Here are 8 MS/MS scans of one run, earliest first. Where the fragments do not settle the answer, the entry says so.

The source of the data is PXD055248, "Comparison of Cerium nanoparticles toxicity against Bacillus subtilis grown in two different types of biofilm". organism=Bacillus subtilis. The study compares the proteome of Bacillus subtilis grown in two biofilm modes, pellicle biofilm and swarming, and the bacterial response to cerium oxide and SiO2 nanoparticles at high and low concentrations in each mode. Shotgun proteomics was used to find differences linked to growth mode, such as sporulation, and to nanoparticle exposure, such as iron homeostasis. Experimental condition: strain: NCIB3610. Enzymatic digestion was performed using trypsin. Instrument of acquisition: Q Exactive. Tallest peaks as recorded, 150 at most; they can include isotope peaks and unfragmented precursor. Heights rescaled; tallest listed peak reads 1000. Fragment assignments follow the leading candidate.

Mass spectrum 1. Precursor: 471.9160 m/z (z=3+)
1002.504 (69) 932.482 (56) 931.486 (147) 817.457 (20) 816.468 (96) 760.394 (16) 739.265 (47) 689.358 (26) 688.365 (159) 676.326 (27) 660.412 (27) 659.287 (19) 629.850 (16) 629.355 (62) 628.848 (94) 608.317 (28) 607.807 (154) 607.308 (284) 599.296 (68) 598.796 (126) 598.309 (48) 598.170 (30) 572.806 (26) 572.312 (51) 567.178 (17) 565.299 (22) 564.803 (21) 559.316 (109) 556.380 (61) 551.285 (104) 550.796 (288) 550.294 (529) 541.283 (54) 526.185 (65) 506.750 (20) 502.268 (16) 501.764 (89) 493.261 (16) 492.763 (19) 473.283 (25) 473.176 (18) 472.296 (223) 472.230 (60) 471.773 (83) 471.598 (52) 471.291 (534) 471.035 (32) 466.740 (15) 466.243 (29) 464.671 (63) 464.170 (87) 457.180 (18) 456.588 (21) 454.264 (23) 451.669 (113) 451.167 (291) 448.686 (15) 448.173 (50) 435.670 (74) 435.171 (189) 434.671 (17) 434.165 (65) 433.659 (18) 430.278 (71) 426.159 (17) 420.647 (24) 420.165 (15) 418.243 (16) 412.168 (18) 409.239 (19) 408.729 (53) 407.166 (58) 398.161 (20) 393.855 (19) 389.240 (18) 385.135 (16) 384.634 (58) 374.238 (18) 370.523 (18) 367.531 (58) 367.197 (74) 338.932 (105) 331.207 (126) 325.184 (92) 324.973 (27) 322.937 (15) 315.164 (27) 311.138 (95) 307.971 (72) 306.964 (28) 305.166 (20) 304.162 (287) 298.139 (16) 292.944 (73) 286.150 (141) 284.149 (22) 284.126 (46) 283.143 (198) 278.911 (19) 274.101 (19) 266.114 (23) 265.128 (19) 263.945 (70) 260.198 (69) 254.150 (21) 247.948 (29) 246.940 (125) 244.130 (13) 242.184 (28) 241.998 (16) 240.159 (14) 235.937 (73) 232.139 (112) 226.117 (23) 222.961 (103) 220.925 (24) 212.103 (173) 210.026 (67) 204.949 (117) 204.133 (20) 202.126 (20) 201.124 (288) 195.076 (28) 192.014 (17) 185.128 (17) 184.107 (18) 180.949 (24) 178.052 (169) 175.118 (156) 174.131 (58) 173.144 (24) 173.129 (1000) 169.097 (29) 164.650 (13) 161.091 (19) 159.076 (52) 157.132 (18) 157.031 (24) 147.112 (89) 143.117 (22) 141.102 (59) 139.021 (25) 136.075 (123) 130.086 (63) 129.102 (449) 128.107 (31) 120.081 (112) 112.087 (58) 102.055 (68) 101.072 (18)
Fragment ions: 175.118 [y(1) +R], 232.139 [y(2) +G], 331.207 [y(3) +V], 430.278 [y(4) +V], 559.316 [y(5) +E], 688.365 [y(6) +E], 816.468 [y(7) +K], 408.729 [y(7)++], 931.486 [y(8) +D], 466.243 [y(8)++], 1002.504 [y(9) +A], 501.764 [y(9)++], 550.294 [y(10)++ +P], 367.197 [y(10)+++], 607.308 [y(11)++ +N], 201.124 [b(2) +SI], 315.164 [b(3) +N], 492.763 [y(9)-H2O++], 541.283 [y(10)-H2O++], 598.309 [y(11)-H2O++], 598.796 [y(11)-NH3++], 298.139 [b(3)-NH3], 173.129 [a(2)], 141.102 [PA-CO internal], 169.097 [PA internal], 184.107 [NP-CO internal], 212.103 [NP internal], 244.130 [DK internal], 325.184 [INP internal], 102.055 [imm E], 112.087 [imm R-NH3], 174.131 [a(2) isotope], 202.126 [b(2) isotope], 367.531 [y(10)+++ isotope], 466.740 [y(8)++ isotope], 493.261 [y(9)-H2O++ isotope], 502.268 [y(9)++ isotope], 550.796 [y(10)++ isotope], 599.296 [y(11)-NH3++ isotope], 607.807 [y(11)++ isotope], 932.482 [y(8) isotope]
Possible identities:
* SINPADKEEVVGR (firm, 99%)
Calculated mass: 1412.7260 Da
Matched intensity: 43%
Backbone bonds with an ion: 11 of 12
Neutral mass: 1412.726 Da
Termini: one end was not made by the enzyme
Residues whose order the peaks leave open: S1-I2

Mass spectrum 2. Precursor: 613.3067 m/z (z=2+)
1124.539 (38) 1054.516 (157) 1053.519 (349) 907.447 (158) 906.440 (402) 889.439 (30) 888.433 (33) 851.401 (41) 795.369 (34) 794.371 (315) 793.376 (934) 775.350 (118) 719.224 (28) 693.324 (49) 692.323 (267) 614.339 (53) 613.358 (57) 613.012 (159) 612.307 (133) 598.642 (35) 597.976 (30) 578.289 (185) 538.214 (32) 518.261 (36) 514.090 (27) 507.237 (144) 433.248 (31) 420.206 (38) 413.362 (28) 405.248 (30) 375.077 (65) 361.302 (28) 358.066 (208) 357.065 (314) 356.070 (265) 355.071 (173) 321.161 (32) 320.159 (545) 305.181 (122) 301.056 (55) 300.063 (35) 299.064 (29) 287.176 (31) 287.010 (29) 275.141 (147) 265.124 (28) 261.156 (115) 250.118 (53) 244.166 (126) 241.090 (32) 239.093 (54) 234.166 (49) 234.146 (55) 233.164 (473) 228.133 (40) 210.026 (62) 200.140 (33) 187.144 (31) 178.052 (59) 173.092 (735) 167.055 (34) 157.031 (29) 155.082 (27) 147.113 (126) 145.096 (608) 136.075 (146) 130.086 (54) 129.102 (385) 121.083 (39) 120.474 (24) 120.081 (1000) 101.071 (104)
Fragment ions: 147.113 [y(1) +K], 234.146 [y(2) +S], 305.181 [y(3) +A], 420.206 [y(4) +D], 507.237 [y(5) +S], 578.289 [y(6) +A], 692.323 [y(7) +N], 793.376 [y(8) +T], 906.440 [y(9) +I], 1053.519 [y(10) +F], 1124.539 [y(11) +A], 173.092 [b(2) +TA], 320.159 [b(3) +F], 433.248 [b(4) +I], 129.102 [y(1)-H2O], 130.086 [y(1)-NH3], 287.176 [y(3)-H2O], 775.350 [y(8)-H2O], 888.433 [y(9)-H2O], 518.261 [y(10)-H2O++], 155.082 [b(2)-H2O], 145.096 [a(2)], 405.248 [a(4)], 120.081 [imm F], 121.083 [imm F isotope], 321.161 [b(3) isotope], 693.324 [y(7) isotope], 889.439 [y(9)-H2O isotope], 907.447 [y(9) isotope], 1054.516 [y(10) isotope]
Possible identities:
* TAFITNASDASK (firm, 99%)
Calculated mass: 1224.5986 Da
Matched intensity: 64%
Backbone bonds with an ion: 11 of 11
Neutral mass: 1224.599 Da
Termini: one end was not made by the enzyme
Residues whose order the peaks leave open: none

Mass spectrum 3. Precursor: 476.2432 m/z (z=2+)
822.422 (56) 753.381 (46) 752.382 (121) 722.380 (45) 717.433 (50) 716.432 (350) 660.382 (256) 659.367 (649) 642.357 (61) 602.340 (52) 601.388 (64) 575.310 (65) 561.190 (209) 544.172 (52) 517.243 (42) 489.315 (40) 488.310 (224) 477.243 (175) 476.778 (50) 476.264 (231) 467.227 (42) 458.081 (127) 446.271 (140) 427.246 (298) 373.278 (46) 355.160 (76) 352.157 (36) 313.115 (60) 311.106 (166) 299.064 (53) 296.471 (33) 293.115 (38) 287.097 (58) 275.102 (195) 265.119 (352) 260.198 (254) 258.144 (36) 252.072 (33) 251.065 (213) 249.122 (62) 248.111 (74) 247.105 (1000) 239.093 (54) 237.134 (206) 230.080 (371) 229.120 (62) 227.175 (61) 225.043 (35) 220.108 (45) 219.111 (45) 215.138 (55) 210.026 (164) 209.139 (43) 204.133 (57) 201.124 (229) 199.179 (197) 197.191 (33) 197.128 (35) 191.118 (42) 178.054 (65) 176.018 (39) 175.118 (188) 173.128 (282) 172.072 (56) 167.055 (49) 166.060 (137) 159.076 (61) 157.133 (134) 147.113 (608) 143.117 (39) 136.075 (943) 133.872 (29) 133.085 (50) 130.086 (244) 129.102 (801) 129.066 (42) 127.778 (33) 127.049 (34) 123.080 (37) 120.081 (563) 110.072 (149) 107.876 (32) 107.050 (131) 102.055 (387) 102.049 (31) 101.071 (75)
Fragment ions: 147.113 [y(1) +K], 260.198 [y(2) +L], 373.278 [y(3) +L], 488.310 [y(4) +D], 602.340 [y(5) +N], 659.367 [y(6) +G], 822.422 [y(7) +Y], 293.115 [b(2) +EY], 129.102 [y(1)-H2O], 130.086 [y(1)-NH3], 642.357 [y(6)-NH3], 275.102 [b(2)-H2O], 561.190 [b(5)-H2O], 102.055 [a(1)], 265.119 [a(2)], 467.227 [parent-H2O++], 287.097 [GND internal], 136.075 [imm Y], 489.315 [y(4) isotope]
Possible identities:
* EYGNDLLK (firm, 99%)
Calculated mass: 950.4709 Da
Matched intensity: 40%
Backbone bonds with an ion: 7 of 7
Neutral mass: 950.472 Da
Termini: one end was not made by the enzyme
Residues whose order the peaks leave open: none

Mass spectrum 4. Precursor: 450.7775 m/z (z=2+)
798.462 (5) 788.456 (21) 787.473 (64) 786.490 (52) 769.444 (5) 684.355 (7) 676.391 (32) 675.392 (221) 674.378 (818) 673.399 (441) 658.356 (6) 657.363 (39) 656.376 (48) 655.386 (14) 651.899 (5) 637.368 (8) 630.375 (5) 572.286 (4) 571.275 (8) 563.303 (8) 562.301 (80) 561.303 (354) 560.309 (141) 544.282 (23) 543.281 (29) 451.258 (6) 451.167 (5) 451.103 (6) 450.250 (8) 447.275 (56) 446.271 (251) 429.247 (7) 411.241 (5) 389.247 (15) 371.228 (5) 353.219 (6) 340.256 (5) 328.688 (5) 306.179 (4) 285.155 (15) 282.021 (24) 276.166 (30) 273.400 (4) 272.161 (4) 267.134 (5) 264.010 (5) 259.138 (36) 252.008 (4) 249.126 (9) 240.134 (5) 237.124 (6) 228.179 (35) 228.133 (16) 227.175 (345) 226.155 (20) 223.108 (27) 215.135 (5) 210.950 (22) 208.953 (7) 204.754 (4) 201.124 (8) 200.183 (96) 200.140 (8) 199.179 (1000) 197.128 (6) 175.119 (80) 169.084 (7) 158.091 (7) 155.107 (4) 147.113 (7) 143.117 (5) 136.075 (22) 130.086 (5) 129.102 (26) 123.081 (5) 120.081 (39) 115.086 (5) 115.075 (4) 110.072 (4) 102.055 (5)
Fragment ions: 175.119 [y(1) +R], 276.166 [y(2) +T], 389.247 [y(3) +I], 446.271 [y(4) +G], 561.303 [y(5) +N[+0.9840]], 674.378 [y(6) +L], 787.473 [y(7) +I], 227.175 [b(2) +LI], 340.256 [b(3) +L], 158.091 [y(1)-NH3], 259.138 [y(2)-NH3], 429.247 [y(4)-NH3], 543.281 [y(5)-H2O], 656.376 [y(6)-H2O], 657.363 [y(6)-NH3], 328.688 [y(6)-H2O++], 769.444 [y(7)-H2O], 199.179 [a(2)], 272.161 [GIT internal], 200.183 [a(2) isotope], 228.179 [b(2) isotope], 447.275 [y(4) isotope]
Possible identities:
* LILN[+0.9840]GITR (good, 95%)
Calculated mass: 899.5440 Da
Matched intensity: 69%
Backbone bonds with an ion: 7 of 7
Neutral mass: 899.540 Da
Residues whose order the peaks leave open: none

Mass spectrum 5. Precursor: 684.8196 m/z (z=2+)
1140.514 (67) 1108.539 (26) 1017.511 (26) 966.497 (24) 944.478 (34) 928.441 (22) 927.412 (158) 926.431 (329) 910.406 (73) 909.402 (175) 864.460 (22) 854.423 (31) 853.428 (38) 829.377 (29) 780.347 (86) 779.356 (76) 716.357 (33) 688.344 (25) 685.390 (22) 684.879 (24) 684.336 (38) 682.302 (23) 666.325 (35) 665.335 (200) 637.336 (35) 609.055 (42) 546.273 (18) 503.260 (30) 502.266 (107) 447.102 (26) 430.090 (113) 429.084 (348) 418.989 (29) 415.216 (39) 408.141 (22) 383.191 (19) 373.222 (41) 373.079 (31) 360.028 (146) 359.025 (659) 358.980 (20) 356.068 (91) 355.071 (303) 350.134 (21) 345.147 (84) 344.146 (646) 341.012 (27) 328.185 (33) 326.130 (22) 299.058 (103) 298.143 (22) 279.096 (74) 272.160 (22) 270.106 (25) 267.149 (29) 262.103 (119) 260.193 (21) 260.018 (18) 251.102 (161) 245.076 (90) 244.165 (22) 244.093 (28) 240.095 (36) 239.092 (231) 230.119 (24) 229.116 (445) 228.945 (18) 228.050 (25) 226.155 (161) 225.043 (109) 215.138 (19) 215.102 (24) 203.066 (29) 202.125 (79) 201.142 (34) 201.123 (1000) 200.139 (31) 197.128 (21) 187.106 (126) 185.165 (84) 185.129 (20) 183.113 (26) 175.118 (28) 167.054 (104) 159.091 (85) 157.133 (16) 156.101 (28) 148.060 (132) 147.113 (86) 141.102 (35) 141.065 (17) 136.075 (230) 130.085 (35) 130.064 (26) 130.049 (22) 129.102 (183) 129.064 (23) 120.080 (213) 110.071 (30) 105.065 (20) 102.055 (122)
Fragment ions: 148.060 [y(1) +E], 262.103 [y(2) +N], 829.377 [y(6)], 926.431 [y(7) +P], 1140.514 [y(9) +DV], 229.116 [b(2) +DI], 344.146 [b(3) +D], 944.478 [b(8)], 130.049 [y(1)-H2O], 244.093 [y(2)-H2O], 245.076 [y(2)-NH3], 408.141 [y(3)-NH3], 909.402 [y(7)-NH3], 326.130 [b(3)-H2O], 201.123 [a(2)], 187.106 [DV-CO internal], 197.128 [VP internal], 215.102 [DV internal], 226.155 [PK internal], 328.185 [IDV internal], 373.222 [PKF internal], 502.266 [PKFE internal], 102.055 [imm E], 120.080 [imm F], 136.075 [imm Y], 202.125 [a(2) isotope], 230.119 [b(2) isotope], 345.147 [b(3) isotope], 910.406 [y(7)-NH3 isotope]
Possible identities:
* DIDVPKFEYNE (firm, 99%)
Calculated mass: 1367.6245 Da
Matched intensity: 48%
Backbone bonds with an ion: 7 of 10
Neutral mass: 1367.625 Da
Termini: one end was not made by the enzyme
Residues whose order the peaks leave open: D1-I2, K6-E8

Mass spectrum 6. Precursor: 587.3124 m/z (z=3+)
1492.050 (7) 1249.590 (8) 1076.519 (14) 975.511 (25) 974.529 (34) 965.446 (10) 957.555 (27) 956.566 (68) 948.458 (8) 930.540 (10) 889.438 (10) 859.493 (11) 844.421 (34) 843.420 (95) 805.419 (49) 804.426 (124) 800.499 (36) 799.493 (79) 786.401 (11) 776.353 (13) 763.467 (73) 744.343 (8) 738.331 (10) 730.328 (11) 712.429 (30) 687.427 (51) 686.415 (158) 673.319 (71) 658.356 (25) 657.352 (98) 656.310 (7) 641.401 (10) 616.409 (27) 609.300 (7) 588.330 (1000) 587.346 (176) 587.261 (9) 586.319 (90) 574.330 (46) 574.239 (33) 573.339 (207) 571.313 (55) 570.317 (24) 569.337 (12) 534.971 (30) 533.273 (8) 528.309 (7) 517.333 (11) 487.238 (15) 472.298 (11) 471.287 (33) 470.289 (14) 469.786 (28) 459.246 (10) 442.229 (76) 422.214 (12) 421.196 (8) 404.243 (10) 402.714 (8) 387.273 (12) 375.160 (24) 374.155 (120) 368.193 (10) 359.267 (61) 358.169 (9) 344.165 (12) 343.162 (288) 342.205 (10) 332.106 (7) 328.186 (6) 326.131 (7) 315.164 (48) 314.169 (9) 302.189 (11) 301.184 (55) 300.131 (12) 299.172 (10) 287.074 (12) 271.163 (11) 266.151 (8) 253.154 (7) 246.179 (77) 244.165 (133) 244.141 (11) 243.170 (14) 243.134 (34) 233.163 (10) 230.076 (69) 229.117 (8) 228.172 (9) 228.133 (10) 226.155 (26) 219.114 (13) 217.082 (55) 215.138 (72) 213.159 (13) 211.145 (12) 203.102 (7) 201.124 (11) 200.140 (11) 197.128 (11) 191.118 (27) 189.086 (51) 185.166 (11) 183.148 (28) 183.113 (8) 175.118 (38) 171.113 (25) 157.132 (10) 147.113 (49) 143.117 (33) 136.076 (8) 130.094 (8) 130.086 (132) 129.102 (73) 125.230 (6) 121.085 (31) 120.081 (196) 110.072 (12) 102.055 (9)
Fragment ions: 147.113 [y(1) +K], 244.165 [y(2) +P], 471.287 [y(5) +GGL], 657.352 [y(7) +AD], 804.426 [y(8) +F], 402.714 [y(8)++], 974.529 [y(10) +GL], 358.169 [b(3) +NKD], 574.239 [b(5) +SQ[+0.9840]], 673.319 [b(6) +V], 786.401 [b(7) +L], 843.420 [b(8) +G], 422.214 [b(8)++], 129.102 [y(1)-H2O], 130.086 [y(1)-NH3], 226.155 [y(2)-H2O], 228.133 [GGL internal], 230.076 [DGG internal], 332.106 [DSQ[+0.9840] internal], 343.162 [DGGL internal], 120.081 [imm F], 121.085 [imm F isotope], 344.165 [DGGL internal isotope], 658.356 [y(7) isotope], 844.421 [b(8) isotope]
Possible identities:
* NKDSQ[+0.9840]VLGLFADGGLPK (fair, 75%)
* N[+0.9840]KDSQVLGLFADGGLPK (speculative, 20%)
The site of the modification is ambiguous.
Neutral mass: 1758.915 Da

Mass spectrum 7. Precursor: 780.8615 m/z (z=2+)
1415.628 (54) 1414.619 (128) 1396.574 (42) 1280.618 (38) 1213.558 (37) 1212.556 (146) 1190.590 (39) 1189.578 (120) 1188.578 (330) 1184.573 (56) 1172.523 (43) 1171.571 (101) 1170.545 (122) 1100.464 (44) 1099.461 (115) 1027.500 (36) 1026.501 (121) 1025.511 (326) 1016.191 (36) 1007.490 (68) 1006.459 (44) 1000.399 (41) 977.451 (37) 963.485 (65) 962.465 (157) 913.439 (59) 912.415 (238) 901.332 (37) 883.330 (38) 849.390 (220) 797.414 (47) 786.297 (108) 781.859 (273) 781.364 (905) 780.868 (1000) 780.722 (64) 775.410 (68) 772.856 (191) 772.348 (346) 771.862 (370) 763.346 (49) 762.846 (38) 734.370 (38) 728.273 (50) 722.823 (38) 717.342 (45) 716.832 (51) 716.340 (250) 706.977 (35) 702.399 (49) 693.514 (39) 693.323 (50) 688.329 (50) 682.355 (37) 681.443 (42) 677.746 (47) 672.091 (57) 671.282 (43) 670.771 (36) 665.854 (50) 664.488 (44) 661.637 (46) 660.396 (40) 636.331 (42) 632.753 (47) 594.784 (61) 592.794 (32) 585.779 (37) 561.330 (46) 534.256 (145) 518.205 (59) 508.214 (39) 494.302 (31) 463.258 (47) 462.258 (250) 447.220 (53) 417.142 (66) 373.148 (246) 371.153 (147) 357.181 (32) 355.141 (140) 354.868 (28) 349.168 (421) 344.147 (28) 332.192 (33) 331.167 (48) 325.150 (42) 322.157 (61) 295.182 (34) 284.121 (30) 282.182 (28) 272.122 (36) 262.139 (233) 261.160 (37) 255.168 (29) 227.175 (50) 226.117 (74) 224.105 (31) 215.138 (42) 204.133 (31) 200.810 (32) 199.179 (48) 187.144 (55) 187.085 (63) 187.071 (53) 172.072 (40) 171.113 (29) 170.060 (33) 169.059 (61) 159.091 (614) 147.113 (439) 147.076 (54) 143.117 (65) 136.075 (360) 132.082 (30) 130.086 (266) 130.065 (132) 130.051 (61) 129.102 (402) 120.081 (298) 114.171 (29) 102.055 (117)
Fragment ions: 147.113 [y(1) +K], 262.139 [y(2) +D], 349.168 [y(3) +S], 462.258 [y(4) +L], 561.330 [y(5) +V], 660.396 [y(6) +V], 775.410 [y(7) +D], 912.415 [y(8) +D[+21.9819]], 1025.511 [y(9) +I], 1188.578 [y(10) +Y], 594.784 [y(10)++], 716.340 [y(12)++ +GW], 187.071 [b(2) +EG], 373.148 [b(3) +W], 786.297 [b(6) +YID[+21.9819]], 901.332 [b(7) +D], 1000.399 [b(8) +V], 1099.461 [b(9) +V], 1212.556 [b(10) +L], 1414.619 [b(12) +SD], 129.102 [y(1)-H2O], 130.086 [y(1)-NH3], 331.167 [y(3)-H2O], 1007.490 [y(9)-H2O], 1170.545 [y(10)-H2O], 1171.571 [y(10)-NH3], 585.779 [y(10)-H2O++], 169.059 [b(2)-H2O], 355.141 [b(3)-H2O], 518.205 [b(4)-H2O], 883.330 [b(7)-H2O], 1396.574 [b(12)-H2O], 102.055 [a(1)], 771.862 [parent-H2O++], 772.348 [parent-NH3++], 136.075 [imm Y], 159.091 [imm W], 463.258 [y(4) isotope], 772.856 [parent-NH3++ isotope], 1100.464 [b(9) isotope], 1189.578 [y(10) isotope], 1190.590 [y(10) 2nd isotope], 1213.558 [b(10) isotope], 1415.628 [b(12) isotope]
Possible identities:
* EGWYIDDVVLSDK plus a sodium ion in place of a proton (+21.982 Da), site not determined (good, 90%)
Neutral mass: 1559.708 Da

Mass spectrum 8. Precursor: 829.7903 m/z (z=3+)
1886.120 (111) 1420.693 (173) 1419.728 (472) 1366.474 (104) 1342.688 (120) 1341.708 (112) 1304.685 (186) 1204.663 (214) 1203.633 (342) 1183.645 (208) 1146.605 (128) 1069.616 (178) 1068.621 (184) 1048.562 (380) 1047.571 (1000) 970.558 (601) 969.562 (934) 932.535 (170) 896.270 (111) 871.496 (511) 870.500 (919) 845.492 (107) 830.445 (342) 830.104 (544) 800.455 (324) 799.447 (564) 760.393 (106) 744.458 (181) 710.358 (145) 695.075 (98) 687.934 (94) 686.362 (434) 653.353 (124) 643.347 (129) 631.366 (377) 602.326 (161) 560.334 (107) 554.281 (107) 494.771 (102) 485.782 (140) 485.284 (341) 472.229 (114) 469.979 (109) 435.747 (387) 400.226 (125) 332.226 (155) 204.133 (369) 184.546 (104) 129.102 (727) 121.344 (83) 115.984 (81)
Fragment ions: 204.133 [y(2) +GK], 332.226 [y(3) +K], 560.334 [y(5) +DL], 631.366 [y(6) +A], 744.458 [y(7) +L], 845.492 [y(8) +T], 932.535 [y(9) +S], 1047.571 [y(10) +D], 1146.605 [y(11) +V], 1203.633 [y(12) +G], 602.326 [y(12)++], 1304.685 [y(13) +T], 1419.728 [y(14) +D], 710.358 [y(14)++], 472.229 [b(4)], 686.362 [b(6) +TL], 799.447 [b(7) +I], 400.226 [b(7)++], 870.500 [b(8) +A], 435.747 [b(8)++], 969.562 [b(9) +V], 485.284 [b(9)++], 1068.621 [b(10) +V], 1183.645 [b(11) +D], 1341.708 [b(13) +TG], 129.102 [y(1)-H2O], 485.782 [b(9)++ isotope], 800.455 [b(7) isotope], 871.496 [b(8) isotope], 970.558 [b(9) isotope], 1069.616 [b(10) isotope]
Possible identities:
* KLN[+0.9840]DTLIAVVDTGVDSTLADLKGK (good, 90%)
Calculated mass: 2486.3479 Da
Matched intensity: 77%
Backbone bonds with an ion: 17 of 23
Neutral mass: 2486.349 Da
Residues whose order the peaks leave open: K1-D4, T5-L6, D20-L21, G23-K24